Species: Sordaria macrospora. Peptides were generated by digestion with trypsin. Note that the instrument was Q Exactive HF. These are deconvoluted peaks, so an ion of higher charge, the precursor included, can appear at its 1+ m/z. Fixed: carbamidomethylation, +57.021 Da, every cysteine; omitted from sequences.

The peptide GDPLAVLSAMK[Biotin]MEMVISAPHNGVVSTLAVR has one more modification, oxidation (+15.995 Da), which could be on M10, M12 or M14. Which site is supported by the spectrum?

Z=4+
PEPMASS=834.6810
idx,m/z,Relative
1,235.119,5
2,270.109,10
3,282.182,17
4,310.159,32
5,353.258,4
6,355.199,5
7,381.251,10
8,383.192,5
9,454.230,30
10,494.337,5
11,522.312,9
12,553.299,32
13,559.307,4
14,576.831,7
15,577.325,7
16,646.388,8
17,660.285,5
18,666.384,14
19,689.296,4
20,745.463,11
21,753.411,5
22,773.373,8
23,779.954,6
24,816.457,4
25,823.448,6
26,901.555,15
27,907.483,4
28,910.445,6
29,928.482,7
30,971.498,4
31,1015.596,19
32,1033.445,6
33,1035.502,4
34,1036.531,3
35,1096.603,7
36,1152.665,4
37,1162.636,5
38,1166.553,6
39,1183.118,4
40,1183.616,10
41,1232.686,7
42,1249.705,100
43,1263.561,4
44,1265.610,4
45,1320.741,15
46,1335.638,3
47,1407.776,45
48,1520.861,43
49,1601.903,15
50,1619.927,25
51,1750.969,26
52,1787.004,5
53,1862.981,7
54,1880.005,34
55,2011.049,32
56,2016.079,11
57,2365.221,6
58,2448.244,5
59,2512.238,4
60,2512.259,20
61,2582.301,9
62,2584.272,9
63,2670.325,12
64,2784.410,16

It sits on M10: GDPLAVLSAM[Oxidation]K[Biotin]MEMVISAPHNGVVSTLAVR. What is seen for y20^2+ at 1183.118, y19 at 2011.049 and y20 at 2365.221 fits M10 and does not fit M12. M10 accounts for y17 at 1750.969, y18 at 1880.005 and y19 at 2011.049, which M14 cannot do.

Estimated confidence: probable, 90%
Fragment assignments: 235.12 = int(PH), 270.11 = b3, 282.18 = int(PLA), 355.20 = a4, 381.25 = int(PLAV), 383.19 = b4, 454.23 = b5, 494.34 = int(PLAVL), 553.30 = b6, 576.83 = y11^2+, 646.39 = y6, 660.29 = int(SAM[Oxidation]K[Biotin]), 666.38 = b7, 745.46 = y7, 753.41 = b8, 901.56 = y9, 928.48 = y24^3+, 971.50 = b10, 1015.60 = y10, 1035.50 = b18-17^2+, 1152.67 = y11, 1183.12 = y20^2+, 1183.62 = y20^2+ isotope, 1232.69 = y12-17, 1249.71 = y12, 1320.74 = y13, 1407.78 = y14, 1520.86 = y15, 1601.90 = y16-18, 1619.93 = y16, 1750.97 = y17, 1862.98 = y18-17, 1880.01 = y18, 2011.05 = y19, 2365.22 = y20, 2512.26 = y21, 2670.33 = y23